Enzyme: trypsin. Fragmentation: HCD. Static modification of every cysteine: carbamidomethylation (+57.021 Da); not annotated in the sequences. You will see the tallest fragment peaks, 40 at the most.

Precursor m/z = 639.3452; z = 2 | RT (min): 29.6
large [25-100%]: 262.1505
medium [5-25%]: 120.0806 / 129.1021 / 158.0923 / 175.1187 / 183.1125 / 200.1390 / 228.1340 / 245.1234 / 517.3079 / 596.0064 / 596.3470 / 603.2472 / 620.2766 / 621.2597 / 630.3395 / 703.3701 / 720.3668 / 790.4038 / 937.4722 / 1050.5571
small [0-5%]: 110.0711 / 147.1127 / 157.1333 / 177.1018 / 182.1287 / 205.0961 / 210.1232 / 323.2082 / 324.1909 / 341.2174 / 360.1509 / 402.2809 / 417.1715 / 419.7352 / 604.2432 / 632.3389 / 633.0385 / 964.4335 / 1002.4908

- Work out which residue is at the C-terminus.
  Lysine, K.

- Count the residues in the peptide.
  11 residues in total.

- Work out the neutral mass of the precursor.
  Evaluating 2 × (m/z − 1.00728) gives 1276.676 Da.

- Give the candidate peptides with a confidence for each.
  QVLFSADDRVK
Estimated probability: 99%

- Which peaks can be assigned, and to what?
  120.0806 → immonium F
129.1021 → y1-H2O
147.1127 → y1
200.1390 → a2
210.1232 → b2-H2O
228.1340 → b2
323.2082 → b3-H2O
324.1909 → b3-NH3
341.2174 → b3
402.2809 → y3
517.3079 → y4
630.3395 → precursor-H2O^2
632.3389 → y5
703.3701 → y6
790.4038 → y7
937.4722 → y8
1050.5571 → y9

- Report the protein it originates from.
  Fructose-bisphosphate aldolase C (ALDOC, P09972, Homo sapiens), residues 61 to 71 (shared; other genes: 1).